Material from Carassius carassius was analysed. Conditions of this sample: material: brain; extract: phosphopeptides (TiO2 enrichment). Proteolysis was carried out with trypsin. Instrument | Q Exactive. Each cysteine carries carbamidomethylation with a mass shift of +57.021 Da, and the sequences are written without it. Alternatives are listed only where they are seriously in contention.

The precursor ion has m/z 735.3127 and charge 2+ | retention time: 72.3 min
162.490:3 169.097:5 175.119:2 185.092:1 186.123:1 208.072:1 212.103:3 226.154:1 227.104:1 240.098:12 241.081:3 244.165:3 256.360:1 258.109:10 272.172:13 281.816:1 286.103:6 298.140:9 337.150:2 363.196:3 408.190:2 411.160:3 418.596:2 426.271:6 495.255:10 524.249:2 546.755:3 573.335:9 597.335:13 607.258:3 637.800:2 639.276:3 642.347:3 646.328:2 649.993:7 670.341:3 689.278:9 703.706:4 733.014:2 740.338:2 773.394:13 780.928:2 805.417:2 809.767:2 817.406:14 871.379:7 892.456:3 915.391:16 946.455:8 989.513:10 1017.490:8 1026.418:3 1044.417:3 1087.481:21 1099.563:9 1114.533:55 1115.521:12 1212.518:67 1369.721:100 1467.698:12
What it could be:
1. EQPAEFEDIS[Phospho]PK - confident, 99%
Modified residues: phosphorylation on S10
Elemental formula: C61H93N14O26P
Calculated mass: 1468.6123 Da
Cleavages seen: 7 of 11
Residues the ladder does not order: E1-Q2, P3-A4, F6-E7, P11-K12
Peaks accounted for:
162.490 3 ?
169.097 5 int(PA)
175.119 2 ?
185.092 1 ?
186.123 1 ?
208.072 1 ?
212.103 3 ?
226.154 1 y2-H2O+
227.104 1 ?
240.098 12 b2-H2O+
241.081 3 b2-NH3+
244.165 3 y2+
256.360 1 ?
258.109 10 b2+
272.172 13 ?
281.816 1 ?
286.103 6 ?
298.140 9 int(PAE)
337.150 2 b3-H2O+
363.196 3 ?
408.190 2 b4-H2O+
411.160 3 y3+
418.596 2 ?
426.271 6 y4-H3PO4+
495.255 10 ?
524.249 2 y4+
546.755 3 ?
573.335 9 ?
597.335 13 ?
607.258 3 ?
637.800 2 ?
639.276 3 y5+
642.347 3 ?
646.328 2 ?
649.993 7 ?
670.341 3 y6-H3PO4+
689.278 9 int(PAEFED)
703.706 4 ?
733.014 2 ?
740.338 2 ?
773.394 13 ?
780.928 2 ?
805.417 2 ?
809.767 2 ?
817.406 14 y7-H3PO4+
871.379 7 ?
892.456 3 ?
915.391 16 y7+
946.455 8 y8-H3PO4+
989.513 10 ?
1017.490 8 y9-H3PO4+
1026.418 3 y8-H2O+
1044.417 3 y8+
1087.481 21 ?
1099.563 9 ?
1114.533 55 y10-H3PO4+
1115.521 12 ?
1212.518 67 y10+
1369.721 100 ?
1467.698 12 ?